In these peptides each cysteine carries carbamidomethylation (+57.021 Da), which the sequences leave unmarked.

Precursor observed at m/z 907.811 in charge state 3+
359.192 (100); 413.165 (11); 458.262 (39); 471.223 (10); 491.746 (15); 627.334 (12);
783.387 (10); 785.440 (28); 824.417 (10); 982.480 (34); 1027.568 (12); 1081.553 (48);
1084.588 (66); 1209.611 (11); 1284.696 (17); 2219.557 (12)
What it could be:
1. KEPEGEIQAVQLDSIGEIVEVVPDK (prob. 90%)
Molecular formula: C119H197N29O43
Explained intensity: 90%
Bonds covered: 10 of 24
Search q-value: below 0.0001
Neutral mass: 2720.411 Da
Peak labels:
359.192 (100) y3; 413.165 (11) internal EPEG; 458.262 (39) y4; 471.223 (10) none; 491.746 (15) b9++; 627.334 (12) none;
783.387 (10) b7; 785.440 (28) y7; 824.417 (10) none; 982.480 (34) b9; 1027.568 (12) y9; 1081.553 (48) b10;
1084.588 (66) y10; 1209.611 (11) b11; 1284.696 (17) y12; 2219.557 (12) none

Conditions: Taxon: Chlamydomonas reinhardtii. Recorded for this sample: material: soluble secretome of mating gametes; extract: SDS-PAGE gel slice, tryptic digest. Enzyme used for proteolysis: trypsin. Acquisition instrument: Orbitrap Fusion.